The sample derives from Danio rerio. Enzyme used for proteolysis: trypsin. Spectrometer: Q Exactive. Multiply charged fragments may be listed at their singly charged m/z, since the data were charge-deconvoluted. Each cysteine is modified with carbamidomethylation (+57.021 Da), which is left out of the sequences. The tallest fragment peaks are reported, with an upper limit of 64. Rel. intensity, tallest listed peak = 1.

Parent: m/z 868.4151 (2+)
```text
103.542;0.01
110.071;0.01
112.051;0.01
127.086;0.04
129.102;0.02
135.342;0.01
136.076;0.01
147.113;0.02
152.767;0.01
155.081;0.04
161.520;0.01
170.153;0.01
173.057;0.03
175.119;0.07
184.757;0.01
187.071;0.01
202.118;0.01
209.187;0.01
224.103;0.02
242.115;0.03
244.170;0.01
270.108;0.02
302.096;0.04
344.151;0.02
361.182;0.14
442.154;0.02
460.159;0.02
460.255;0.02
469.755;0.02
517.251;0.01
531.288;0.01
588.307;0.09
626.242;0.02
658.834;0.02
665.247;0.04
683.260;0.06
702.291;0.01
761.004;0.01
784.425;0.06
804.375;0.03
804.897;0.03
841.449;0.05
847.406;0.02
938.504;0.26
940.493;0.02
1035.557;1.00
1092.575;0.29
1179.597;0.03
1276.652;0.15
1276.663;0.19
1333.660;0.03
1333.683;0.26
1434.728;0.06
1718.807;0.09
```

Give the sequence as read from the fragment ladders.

The precursor has m/z 868.4151 and charge 2+, which gives a neutral mass of 1734.816 Da.

y ladder, read from the C-terminal end, beginning with water plus a proton (19.018):
y1 175.119: +156.101 = R
y? 361.182: +186.063 = a gap (could be W, or A + D, or E + G, in either order)
y? 460.255: +99.073 = V
y? 531.288: +71.033 = A
y? 588.307: +57.019 = G
y? 784.425: +196.118 = a gap (could be P + V, in either order)
y? 841.449: +57.024 = G
y? 938.504: +97.055 = P
y? 1035.557: +97.053 = P
y? 1092.575: +57.018 = G
y? 1179.597: +87.022 = S
y? 1276.663: +97.066 = P
y? 1333.683: +57.020 = G
y? 1434.728: +101.045 = T
Step from the final y ion to the whole peptide (MH+): 301.09 = a gap (could be D + W, in either order)

Start at 1.007 (a proton) and follow the b series from the N-terminus:
b2 173.057: +172.050 = a gap (could be D + G, in either order)
b3 302.096: +129.039 = E

Reading, N- to C-terminus: [172.050]ETGPSGPPG[196.118]GAV[186.063]R (unresolved stretches are given as masses).

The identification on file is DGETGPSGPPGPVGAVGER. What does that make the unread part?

Gap 172.050 -> DG (172.048)
Gap 196.118 -> PV (196.121)
Gap 186.063 -> GE (186.064)
Its calculated mass is 1734.817 Da, and the precursor gives 1734.816.

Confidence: confident, 99%
Assigned peaks:
m/z 1035.56: y11+
m/z 1092.58: y12+
m/z 938.50: y10+
m/z 1333.68: y15+
m/z 1276.66: y14+
m/z 361.18: y3+
m/z 588.31: y6+
m/z 175.12: y1+
m/z 683.26: b8-H2O+
m/z 1434.73: y16+
m/z 784.43: y8+
m/z 841.45: y9+
m/z 302.10: b3+
m/z 155.08: int(GP)
m/z 127.09: int(GP-CO)
m/z 242.12: int(GPS)
m/z 1179.60: y13+
m/z 173.06: b2+
m/z 469.76: y10++
m/z 442.15: b5-H2O+
m/z 460.26: y4+
m/z 658.83: y15-NH3++
m/z 626.24: b7-H2O+
m/z 224.10: int(GPS-H2O)
m/z 344.15: y3-NH3+
m/z 531.29: y5+
m/z 187.07: int(GE)